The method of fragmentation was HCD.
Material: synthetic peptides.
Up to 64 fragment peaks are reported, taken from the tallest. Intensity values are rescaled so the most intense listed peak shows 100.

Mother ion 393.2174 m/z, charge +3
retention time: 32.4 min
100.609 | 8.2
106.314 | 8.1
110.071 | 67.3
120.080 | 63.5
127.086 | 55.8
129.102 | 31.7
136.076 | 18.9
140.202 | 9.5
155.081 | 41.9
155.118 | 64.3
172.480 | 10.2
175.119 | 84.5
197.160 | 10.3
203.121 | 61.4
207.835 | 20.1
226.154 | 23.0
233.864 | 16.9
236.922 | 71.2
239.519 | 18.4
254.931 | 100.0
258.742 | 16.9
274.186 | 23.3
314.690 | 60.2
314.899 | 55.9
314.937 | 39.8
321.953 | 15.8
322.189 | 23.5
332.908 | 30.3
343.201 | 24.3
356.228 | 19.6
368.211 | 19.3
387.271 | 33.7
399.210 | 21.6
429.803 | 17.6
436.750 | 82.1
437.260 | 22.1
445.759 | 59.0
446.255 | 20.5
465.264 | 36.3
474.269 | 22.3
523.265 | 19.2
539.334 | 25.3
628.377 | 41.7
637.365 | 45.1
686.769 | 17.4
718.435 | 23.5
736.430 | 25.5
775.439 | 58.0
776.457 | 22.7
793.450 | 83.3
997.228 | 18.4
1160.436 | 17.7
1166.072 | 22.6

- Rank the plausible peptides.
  {"VMGPGVSYLVR": "confident, 99%"}

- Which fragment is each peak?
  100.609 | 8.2 [none]
106.314 | 8.1 [none]
110.071 | 67.3 [none]
120.080 | 63.5 [none]
127.086 | 55.8 [none]
129.102 | 31.7 [none]
136.076 | 18.9 [immonium Y]
140.202 | 9.5 [none]
155.081 | 41.9 [none]
155.118 | 64.3 [none]
172.480 | 10.2 [none]
175.119 | 84.5 [y1]
197.160 | 10.3 [none]
203.121 | 61.4 [a2]
207.835 | 20.1 [none]
226.154 | 23.0 [none]
233.864 | 16.9 [none]
236.922 | 71.2 [none]
239.519 | 18.4 [none]
254.931 | 100.0 [none]
258.742 | 16.9 [none]
274.186 | 23.3 [y2]
314.690 | 60.2 [none]
314.899 | 55.9 [none]
314.937 | 39.8 [none]
321.953 | 15.8 [none]
322.189 | 23.5 [none]
332.908 | 30.3 [none]
343.201 | 24.3 [none]
356.228 | 19.6 [none]
368.211 | 19.3 [none]
387.271 | 33.7 [y3]
399.210 | 21.6 [none]
429.803 | 17.6 [none]
436.750 | 82.1 [y8-H2O++]
437.260 | 22.1 [none]
445.759 | 59.0 [y8++]
446.255 | 20.5 [none]
465.264 | 36.3 [y9-H2O++]
474.269 | 22.3 [y9++]
523.265 | 19.2 [b6-H2O]
539.334 | 25.3 [none]
628.377 | 41.7 [none]
637.365 | 45.1 [y5]
686.769 | 17.4 [none]
718.435 | 23.5 [y6-H2O]
736.430 | 25.5 [y6]
775.439 | 58.0 [y7-H2O]
776.457 | 22.7 [none]
793.450 | 83.3 [y7]
997.228 | 18.4 [none]
1160.436 | 17.7 [none]
1166.072 | 22.6 [none]

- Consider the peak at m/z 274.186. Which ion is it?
  The signal at m/z 274.186 corresponds to y2, namely the last 2 residues (VR), charge 1+.